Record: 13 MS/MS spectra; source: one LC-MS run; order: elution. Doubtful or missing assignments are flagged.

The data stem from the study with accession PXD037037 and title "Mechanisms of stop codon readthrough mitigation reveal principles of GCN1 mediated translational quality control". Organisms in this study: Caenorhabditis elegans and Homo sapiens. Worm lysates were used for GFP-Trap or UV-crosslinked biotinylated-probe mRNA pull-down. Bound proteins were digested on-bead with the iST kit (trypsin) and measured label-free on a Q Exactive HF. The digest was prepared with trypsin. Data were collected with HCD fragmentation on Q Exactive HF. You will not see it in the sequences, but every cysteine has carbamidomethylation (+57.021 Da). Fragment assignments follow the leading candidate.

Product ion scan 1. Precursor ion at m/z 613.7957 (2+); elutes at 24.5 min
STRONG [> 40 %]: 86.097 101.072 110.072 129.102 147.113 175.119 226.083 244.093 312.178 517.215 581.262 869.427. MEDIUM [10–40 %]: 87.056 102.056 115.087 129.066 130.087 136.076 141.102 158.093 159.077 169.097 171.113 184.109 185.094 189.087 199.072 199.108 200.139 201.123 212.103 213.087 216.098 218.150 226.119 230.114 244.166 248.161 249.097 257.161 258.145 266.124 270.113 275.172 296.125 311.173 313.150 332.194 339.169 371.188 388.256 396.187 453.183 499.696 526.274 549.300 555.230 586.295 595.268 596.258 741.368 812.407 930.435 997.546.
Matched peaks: 175.12 [y(1) +R], 312.18 [y(2) +H], 526.27 [y(4) +VD], 741.37 [y(6) +SQ], 371.19 [y(6)++], 812.41 [y(7) +A], 869.43 [y(8) +G], 244.09 [b(2) +EN], 158.09 [y(1)-NH3], 226.08 [b(2)-H2O], 339.17 [b(3)-H2O], 396.19 [b(4)-H2O], 102.06 [a(1)], 216.10 [a(2)], 129.07 [internal GA], 159.08 [internal AS], 171.11 [internal LG], 86.10 [L/I immonium], 87.06 [N immonium], 101.07 [Q immonium], 110.07 [H immonium]
Proposed peptides:
* ENLGASQVDHR selected as M+1	fairly confident, 90%
Modifications: none; Elemental formula: C49H80N18O19; Share of listed intensity explained: 46%; Bonds covered: 7 of 10; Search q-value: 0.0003; Protein: Kinesin motor domain-containing protein (CELE_T28C6.7, X5M5W2); Precursor neutral mass: 1225.577 Da (M+1 peak)

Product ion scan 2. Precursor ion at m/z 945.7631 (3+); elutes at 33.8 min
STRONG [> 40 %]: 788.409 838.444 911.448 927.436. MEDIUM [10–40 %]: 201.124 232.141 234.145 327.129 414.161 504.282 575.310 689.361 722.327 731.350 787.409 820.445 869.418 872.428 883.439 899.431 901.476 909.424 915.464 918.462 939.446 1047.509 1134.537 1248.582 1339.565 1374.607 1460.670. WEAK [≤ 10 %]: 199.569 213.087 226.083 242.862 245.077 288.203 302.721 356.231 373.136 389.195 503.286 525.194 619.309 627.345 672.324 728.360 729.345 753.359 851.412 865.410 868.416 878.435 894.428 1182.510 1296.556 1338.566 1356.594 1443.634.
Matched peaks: 234.15 [y(2) +SK], 575.31 [y(5) +NNL], 689.36 [y(6) +N], 918.46 [y(8) +TQ], 1047.51 [y(9) +E], 1134.54 [y(10) +S], 1248.58 [y(11) +N], 1460.67 [y(13) +PD], 201.12 [b(2) +VT], 868.42 [b(8)], 939.45 [b(9) +A], 1374.61 [b(14)], 672.32 [y(6)-NH3], 1443.63 [y(13)-NH3], 722.33 [y(13)-NH3++], 1356.59 [b(14)-H2O], 327.13 [internal PDN], 414.16 [internal SPDN], 869.42 [b(8) 13C]
Proposed peptides:
* VTTVHDNTASSSSSPDNSETQNNNLSK selected as M+1	fairly confident, 90%
Modifications: none; Elemental formula: C111H180N36O51; Share of listed intensity explained: 28%; Bonds covered: 11 of 26; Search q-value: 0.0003; Protein: FERM domain-containing protein (frm-4, H2KYZ7); Precursor neutral mass: 2834.267 Da (M+1 peak)

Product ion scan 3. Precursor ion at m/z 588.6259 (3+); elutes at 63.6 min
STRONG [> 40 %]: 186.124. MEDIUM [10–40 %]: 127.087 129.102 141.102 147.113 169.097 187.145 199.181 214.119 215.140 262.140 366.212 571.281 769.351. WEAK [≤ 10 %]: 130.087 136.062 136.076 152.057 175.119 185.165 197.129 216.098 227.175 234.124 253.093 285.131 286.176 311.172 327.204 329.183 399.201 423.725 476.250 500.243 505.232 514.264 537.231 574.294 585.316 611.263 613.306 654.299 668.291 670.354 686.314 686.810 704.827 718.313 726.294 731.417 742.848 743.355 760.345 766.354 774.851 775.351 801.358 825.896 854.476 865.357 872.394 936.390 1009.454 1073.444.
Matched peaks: 175.12 [y(1) +R], 731.42 [y(6)], 366.21 [y(6)++], 423.73 [y(7)++ +N(+0.98)], 574.29 [y(10)++ +SVD], 654.30 [y(11)++ +C], 704.83 [y(12)++ +T], 769.35 [y(13)++ +E], 825.90 [y(14)++ +L], 227.18 [b(2) +IL], 329.18 [y(5)-NH3++], 760.35 [y(13)-H2O++], 686.31 [b(6)-H2O], 1073.44 [b(10)-NH3], 199.18 [a(2)]
Proposed peptides:
* ILETCSVDN(+0.98)GETLRR	confident, 99%
Modifications: deamidation on N9; Elemental formula: C71H122N22O28S; Error: +2.2 ppm; Share of listed intensity explained: 20%; Bonds covered: 8 of 14; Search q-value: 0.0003; Protein: Glutaredoxin domain-containing protein (glrx-22, Q3Y400); Precursor neutral mass: 1762.856 Da

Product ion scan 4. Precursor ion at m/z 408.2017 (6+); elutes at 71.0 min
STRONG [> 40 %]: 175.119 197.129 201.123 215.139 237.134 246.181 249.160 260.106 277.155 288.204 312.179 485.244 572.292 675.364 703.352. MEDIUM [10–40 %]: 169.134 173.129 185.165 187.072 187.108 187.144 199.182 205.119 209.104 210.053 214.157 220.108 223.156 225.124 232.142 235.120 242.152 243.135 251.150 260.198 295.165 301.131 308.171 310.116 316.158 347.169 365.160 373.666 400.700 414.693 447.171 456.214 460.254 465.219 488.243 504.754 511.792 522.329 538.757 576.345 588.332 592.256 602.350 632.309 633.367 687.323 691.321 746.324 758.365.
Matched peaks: 175.12 [y(1) +R], 312.18 [y(2) +H], 205.12 [y(3)++ +P], 572.29 [y(4) +Y], 687.32 [y(5) +D], 758.37 [y(6) +A], 504.75 [y(8)++ +HL], 237.13 [b(2) +VH], 308.17 [b(3) +A], 691.32 [b(6) +GYY], 414.69 [b(7)++ +H], 310.12 [internal N(+0.98)GH], 447.17 [internal N(+0.98)GHH]
Proposed peptides:
* VHAGYYHISVN(+0.98)GHHLADYPHR	fairly confident, 90%
Modifications: deamidation on N11; Elemental formula: C111H154N34O30; Error: +3.9 ppm; Share of listed intensity explained: 23%; Bonds covered: 11 of 20; Protein: Galectin (lec-10, G5EBV4); Precursor neutral mass: 2443.167 Da

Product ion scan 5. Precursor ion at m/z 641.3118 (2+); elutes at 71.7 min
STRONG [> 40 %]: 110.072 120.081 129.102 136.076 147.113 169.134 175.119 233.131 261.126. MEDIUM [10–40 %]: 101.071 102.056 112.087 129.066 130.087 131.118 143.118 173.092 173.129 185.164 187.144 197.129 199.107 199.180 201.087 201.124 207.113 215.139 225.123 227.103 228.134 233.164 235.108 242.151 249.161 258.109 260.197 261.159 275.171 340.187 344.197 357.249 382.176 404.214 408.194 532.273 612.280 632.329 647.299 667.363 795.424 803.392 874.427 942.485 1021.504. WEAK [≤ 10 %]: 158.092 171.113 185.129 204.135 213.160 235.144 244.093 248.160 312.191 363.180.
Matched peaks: 147.11 [y(1) +K], 275.17 [y(3) +GA], 404.21 [y(4) +E], 532.27 [y(5) +Q], 647.30 [y(6) +D], 803.39 [y(8) +GV], 874.43 [y(9) +A], 1021.50 [y(10) +F], 261.13 [b(2) +M(+15.99)L], 408.19 [b(3) +F], 129.10 [y(1)-H2O], 130.09 [y(1)-NH3], 201.12 [y(2)-NH3], 197.13 [b(2)-CH4SO], 344.20 [b(3)-CH4SO], 233.13 [a(2)], 228.13 [internal AGV], 258.11 [internal EGA], 101.07 [Q immonium], 102.06 [E immonium], 120.08 [F immonium]
Proposed peptides:
* M(+15.99)LFAGVDQEGAK	confident, 99%
Modifications: oxidation on M1; Elemental formula: C55H88N14O19S; Error: +1.5 ppm; Share of listed intensity explained: 47%; Bonds covered: 8 of 11; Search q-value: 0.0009; Protein: Proteasome subunit alpha type-5 (pas-5, Q95008); Precursor neutral mass: 1280.609 Da

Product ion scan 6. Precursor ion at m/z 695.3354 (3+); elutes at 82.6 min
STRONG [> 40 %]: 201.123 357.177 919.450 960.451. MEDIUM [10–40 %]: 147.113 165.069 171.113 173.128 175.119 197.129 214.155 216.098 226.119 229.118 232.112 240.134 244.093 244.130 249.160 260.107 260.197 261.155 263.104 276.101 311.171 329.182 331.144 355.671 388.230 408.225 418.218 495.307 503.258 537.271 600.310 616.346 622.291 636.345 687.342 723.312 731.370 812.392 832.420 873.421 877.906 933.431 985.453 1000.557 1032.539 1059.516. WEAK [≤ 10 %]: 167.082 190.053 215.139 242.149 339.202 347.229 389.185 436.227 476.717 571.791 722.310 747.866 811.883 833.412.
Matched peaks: 147.11 [y(1) +K], 261.16 [y(2) +N], 408.23 [y(3) +F], 537.27 [y(4) +E], 636.35 [y(5) +V], 811.88 [y(14)++], 201.12 [b(2) +IS], 329.18 [b(3) +Q], 244.13 [y(2)-NH3], 311.17 [b(3)-H2O], 173.13 [a(2)]
Proposed peptides:
* ISQMEEEGRGDTIVEFNK selected as M+2	fairly confident, 90%
Modifications: none; Elemental formula: C87H140N24O33S; Share of listed intensity explained: 18%; Bonds covered: 8 of 17; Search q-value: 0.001; Protein: UDP-glucuronate decarboxylase (sqv-1, G5EF65); Precursor neutral mass: 2082.984 Da (M+2 peak)

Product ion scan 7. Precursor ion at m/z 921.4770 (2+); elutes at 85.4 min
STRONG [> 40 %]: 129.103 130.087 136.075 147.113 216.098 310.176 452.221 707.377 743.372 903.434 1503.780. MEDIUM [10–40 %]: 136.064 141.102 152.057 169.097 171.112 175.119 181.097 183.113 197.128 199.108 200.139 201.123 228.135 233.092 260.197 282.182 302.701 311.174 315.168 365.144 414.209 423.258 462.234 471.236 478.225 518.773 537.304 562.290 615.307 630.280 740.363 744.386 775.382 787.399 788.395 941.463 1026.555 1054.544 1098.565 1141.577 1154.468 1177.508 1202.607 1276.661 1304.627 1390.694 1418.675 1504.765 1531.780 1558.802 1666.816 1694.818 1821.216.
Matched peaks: 147.11 [y(1) +K], 310.18 [y(2) +Y], 423.26 [y(3) +L], 537.30 [y(4) +N], 787.40 [y(6) +SY], 1098.57 [y(9) +PTI], 615.31 [b(5)], 743.37 [b(6) +Q], 941.46 [b(8) +PT], 471.24 [b(8)++], 1054.54 [b(9) +I], 1141.58 [b(10) +S], 1304.63 [b(11) +Y], 1418.68 [b(12) +N], 1531.78 [b(13) +L], 1694.82 [b(14) +Y], 129.10 [y(1)-H2O], 130.09 [y(1)-NH3], 462.23 [b(8)-H2O++], 518.77 [b(9)-H2O++], 562.29 [b(10)-H2O++], 1026.56 [a(9)], 1390.69 [a(12)], 1503.78 [a(13)], 171.11 [internal PT-CO], 181.10 [internal PT-H2O], 183.11 [internal IS-H2O], 199.11 [internal PT], 200.14 [internal NL-CO], 201.12 [internal IS], 228.14 [internal NL], 365.14 [internal SYN], 478.23 [internal ISYN], 136.08 [Y immonium]
Proposed peptides:
* TREVEQPTISYNLYK selected as M+1	confident, 99%
Modifications: none; Elemental formula: C82H129N21O27; Share of listed intensity explained: 61%; Bonds covered: 9 of 14; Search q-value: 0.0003; Protein: IBR domain-containing protein (CELE_F14F9.4, Q9GUC8); Precursor neutral mass: 1840.939 Da (M+1 peak)

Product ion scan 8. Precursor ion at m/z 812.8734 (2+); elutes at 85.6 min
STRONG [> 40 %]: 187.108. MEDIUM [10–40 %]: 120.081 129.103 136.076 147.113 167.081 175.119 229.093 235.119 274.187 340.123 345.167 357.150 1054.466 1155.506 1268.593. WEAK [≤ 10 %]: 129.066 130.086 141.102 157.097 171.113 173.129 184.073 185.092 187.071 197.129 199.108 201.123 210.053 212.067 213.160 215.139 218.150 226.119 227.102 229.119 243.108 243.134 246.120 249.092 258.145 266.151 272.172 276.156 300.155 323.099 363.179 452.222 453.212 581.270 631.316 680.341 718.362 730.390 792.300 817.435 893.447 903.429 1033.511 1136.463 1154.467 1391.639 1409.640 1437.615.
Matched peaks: no assignments
Proposed peptides: no peptide assigned
Precursor neutral mass: 1623.732 Da

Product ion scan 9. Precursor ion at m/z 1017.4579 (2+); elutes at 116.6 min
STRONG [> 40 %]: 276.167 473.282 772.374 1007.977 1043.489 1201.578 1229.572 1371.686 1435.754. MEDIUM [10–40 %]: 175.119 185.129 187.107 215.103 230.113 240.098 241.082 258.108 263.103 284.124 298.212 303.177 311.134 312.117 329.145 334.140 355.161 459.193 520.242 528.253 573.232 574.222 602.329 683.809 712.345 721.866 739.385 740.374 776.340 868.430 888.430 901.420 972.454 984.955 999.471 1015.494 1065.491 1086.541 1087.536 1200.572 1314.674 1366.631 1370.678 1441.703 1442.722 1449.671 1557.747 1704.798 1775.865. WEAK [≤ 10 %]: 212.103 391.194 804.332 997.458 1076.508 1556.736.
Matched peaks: 175.12 [y(1) +R], 276.17 [y(2) +T], 391.19 [y(3) +D], 528.25 [y(4) +H], 772.37 [y(6) +PF], 901.42 [y(7) +E], 972.45 [y(8) +A], 1043.49 [y(9) +A], 1229.57 [y(10) +W], 1366.63 [y(11) +H], 215.10 [b(2) +DV], 520.24 [b(5) +SAF], 804.33 [b(7) +M(+15.99)H], 1449.67 [y(12)-CH4SO], 284.12 [b(3)-H2O], 355.16 [b(4)-H2O], 997.46 [b(9)-CH4SO], 187.11 [a(2)], 776.34 [a(7)], 984.96 [parent-CH4SO++]
Proposed peptides:
* DVSAFM(+15.99)HWAAEPFHDTR selected as M+1	confident, 99%
Modifications: oxidation on M6; Elemental formula: C91H125N25O27S; Share of listed intensity explained: 37%; Bonds covered: 12 of 16; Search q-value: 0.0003; Protein: Cytochrome c domain-containing protein (cyc-1, Q18853); Precursor neutral mass: 2032.901 Da (M+1 peak)

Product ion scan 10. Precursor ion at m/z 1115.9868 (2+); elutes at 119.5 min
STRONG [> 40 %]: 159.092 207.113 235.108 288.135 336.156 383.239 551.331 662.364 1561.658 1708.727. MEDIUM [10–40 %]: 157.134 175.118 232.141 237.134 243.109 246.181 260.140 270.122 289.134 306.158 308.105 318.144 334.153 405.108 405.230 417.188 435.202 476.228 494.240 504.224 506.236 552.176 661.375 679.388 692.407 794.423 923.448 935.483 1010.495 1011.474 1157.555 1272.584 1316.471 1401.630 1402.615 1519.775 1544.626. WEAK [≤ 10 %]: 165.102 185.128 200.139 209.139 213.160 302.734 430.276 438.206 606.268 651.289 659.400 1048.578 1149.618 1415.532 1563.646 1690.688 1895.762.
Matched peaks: 246.18 [y(2) +VK], 383.24 [y(3) +H], 551.33 [y(5) +PA], 679.39 [y(6) +Q], 794.42 [y(7) +D], 1010.50 [y(9) +SE], 1157.56 [y(10) +F], 1272.58 [y(11) +D], 1401.63 [y(12) +E], 1561.66 [y(13) +C], 1708.73 [y(14) +F], 235.11 [b(2) +AY], 336.16 [b(3) +T], 662.36 [y(6)-NH3], 1544.63 [y(13)-NH3], 318.14 [b(3)-H2O], 504.22 [b(4)-H2O], 651.29 [b(5)-H2O], 207.11 [a(2)], 209.14 [internal HV-CO], 237.13 [internal HV], 260.14 [internal TW-CO], 270.12 [internal TW-H2O], 288.14 [internal TW], 306.16 [internal PAH], 308.11 [internal FC], 334.15 [internal WF], 405.11 [internal CED], 435.20 [internal TWF], 552.18 [internal FCED], 159.09 [W immonium]
Proposed peptides:
* AYTWFCEDFSEDQPAHVK selected as M+1	confident, 99%
Modifications: only the fixed ones; Elemental formula: C101H136N24O32S; Share of listed intensity explained: 73%; Bonds covered: 13 of 17; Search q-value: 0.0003; Protein: Nuclear Pore complex Protein (npp-9, Q86G90); Precursor neutral mass: 2229.959 Da (M+1 peak)

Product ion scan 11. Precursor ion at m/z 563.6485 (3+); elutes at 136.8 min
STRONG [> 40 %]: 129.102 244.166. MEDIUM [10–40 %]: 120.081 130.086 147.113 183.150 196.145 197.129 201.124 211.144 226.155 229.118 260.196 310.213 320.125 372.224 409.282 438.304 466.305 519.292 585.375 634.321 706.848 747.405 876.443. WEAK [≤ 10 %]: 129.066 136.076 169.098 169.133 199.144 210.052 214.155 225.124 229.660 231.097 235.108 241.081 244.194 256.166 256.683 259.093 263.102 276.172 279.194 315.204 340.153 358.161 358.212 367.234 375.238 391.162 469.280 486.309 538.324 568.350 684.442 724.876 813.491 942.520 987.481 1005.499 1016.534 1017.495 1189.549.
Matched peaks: 147.11 [y(1) +K], 244.17 [y(2) +P], 315.20 [y(3) +A], 372.22 [y(4) +G], 519.29 [y(5) +F], 634.32 [y(6) +D], 747.41 [y(7) +L], 876.44 [y(8) +E], 1005.50 [y(9) +E], 276.17 [b(2) +FK], 486.31 [b(4) +PI], 585.38 [b(5) +V], 684.44 [b(6) +V], 813.49 [b(7) +E], 942.52 [b(8) +E], 129.10 [y(1)-H2O], 130.09 [y(1)-NH3], 226.16 [y(2)-H2O], 987.48 [y(9)-H2O], 469.28 [b(4)-NH3], 568.35 [b(5)-NH3], 129.07 [internal GA], 169.10 [internal AP], 183.15 [internal PI-CO], 199.14 [internal VV], 201.12 [internal VE-CO], 211.14 [internal PI], 229.12 [internal VE], 231.10 [internal EE-CO], 235.11 [internal DF-CO], 241.08 [internal EE-H2O], 259.09 [internal EE], 263.10 [internal DF], 310.21 [internal PIV], 320.13 [internal DFG], 340.15 [internal VEE-H2O], 358.16 [internal VEE], 391.16 [internal DFGA], 409.28 [internal PIVV], 438.30 [internal KPIV], 538.32 [internal PIVVE], 120.08 [F immonium]
Proposed peptides:
* FKPIVVEELDFGAPK	confident, 99%
Modifications: none; Elemental formula: C81H125N17O22; Error: +3.1 ppm; Share of listed intensity explained: 80%; Bonds covered: 12 of 14; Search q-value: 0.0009; Protein: Calpain clp-4 (clp-4, Q8IAA9); Precursor neutral mass: 1687.924 Da

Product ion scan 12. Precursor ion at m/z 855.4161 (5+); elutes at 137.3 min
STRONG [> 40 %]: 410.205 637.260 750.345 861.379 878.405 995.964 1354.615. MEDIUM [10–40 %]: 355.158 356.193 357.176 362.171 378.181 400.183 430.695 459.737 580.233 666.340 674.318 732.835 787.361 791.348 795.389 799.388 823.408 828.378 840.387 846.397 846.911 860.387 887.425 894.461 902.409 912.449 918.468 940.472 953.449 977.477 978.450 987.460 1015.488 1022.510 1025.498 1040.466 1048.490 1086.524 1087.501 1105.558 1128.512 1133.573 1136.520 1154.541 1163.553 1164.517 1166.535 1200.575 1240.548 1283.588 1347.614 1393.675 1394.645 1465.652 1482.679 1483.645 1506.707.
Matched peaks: 378.18 [y(3) +CAK], 637.26 [y(6) +GSD], 750.35 [y(7) +I], 878.41 [y(8) +Q], 977.48 [y(9) +V], 1163.55 [y(10) +W], 995.96 [y(17)++], 860.39 [y(8)-H2O], 861.38 [y(8)-NH3], 987.46 [y(17)-NH3++], 357.18 [b(4)-H2O], 1482.68 [b(15)-NH3], 362.17 [internal FDV], 400.18 [internal GNDI]
Proposed peptides:
* TSSVGNDILGFDVHGNIVNKPDPHNHNLDWVQIGSDCAK selected as M+3	tentative, 45%
* TSSVGN(+0.98)DILGFDVHGNIVNKPDPHNHNLDWVQIGSDCAK selected as M+2	doubtful, 5%
Precursor neutral mass: 4272.044 Da (M+3 peak)

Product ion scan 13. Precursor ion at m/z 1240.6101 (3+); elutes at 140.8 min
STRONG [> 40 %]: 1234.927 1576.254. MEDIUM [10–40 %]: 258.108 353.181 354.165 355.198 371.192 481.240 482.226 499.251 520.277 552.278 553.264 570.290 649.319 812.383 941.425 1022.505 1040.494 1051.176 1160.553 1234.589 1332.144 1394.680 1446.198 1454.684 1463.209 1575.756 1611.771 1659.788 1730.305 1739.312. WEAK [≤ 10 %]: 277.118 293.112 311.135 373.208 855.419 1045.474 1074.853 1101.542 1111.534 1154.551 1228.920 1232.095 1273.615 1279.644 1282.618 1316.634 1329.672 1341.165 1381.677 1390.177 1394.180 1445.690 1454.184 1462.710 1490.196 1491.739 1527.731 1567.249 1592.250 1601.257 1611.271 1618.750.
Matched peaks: 373.21 [y(3) +EPK], 520.28 [y(4) +F], 649.32 [y(5) +E], 812.38 [y(6) +Y], 941.43 [y(7) +E], 1040.49 [y(8) +V], 1659.79 [y(13)], 1022.51 [y(16)++ +RLD], 1101.54 [y(18)++ +AS], 1329.67 [y(22)++], 1394.18 [y(23)++ +E], 1462.71 [y(24)++ +H], 1575.76 [y(26)++ +PE], 1611.27 [y(27)++ +A], 371.19 [b(3) +QIE], 499.25 [b(4) +Q], 570.29 [b(5) +A], 355.20 [y(3)-H2O], 1567.25 [y(26)-NH3++], 353.18 [b(3)-H2O], 354.17 [b(3)-NH3], 481.24 [b(4)-H2O], 482.23 [b(4)-NH3], 552.28 [b(5)-H2O], 553.26 [b(5)-NH3], 1232.10 [b(21)-NH3++], 1282.62 [b(22)-NH3++], 1332.14 [b(23)-NH3++], 1381.68 [b(24)-NH3++], 1446.20 [b(25)-NH3++], 1527.73 [b(26)-NH3++], 1592.25 [b(27)-NH3++], 1730.31 [b(29)-NH3++], 1234.59 [parent-H2O+++], 1234.93 [parent-NH3+++], 258.11 [internal EQ], 277.12 [internal EF], 293.11 [internal EY], 1394.68 [y(23)++ 13C], 1463.21 [y(24)++ 13C], 1576.25 [y(26)++ 13C], 1611.77 [y(27)++ 13C]
Proposed peptides:
* QIEQAPEHETLLEASRLDQYQTVVEYEFEPK	confident, 98%
Modifications: none; Elemental formula: C165H251N41O57; Error: +2.2 ppm; Share of listed intensity explained: 79%; Bonds covered: 15 of 30; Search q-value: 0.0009; Protein: Vitellogenin-6 (vit-6, P18948); Precursor neutral mass: 3718.808 Da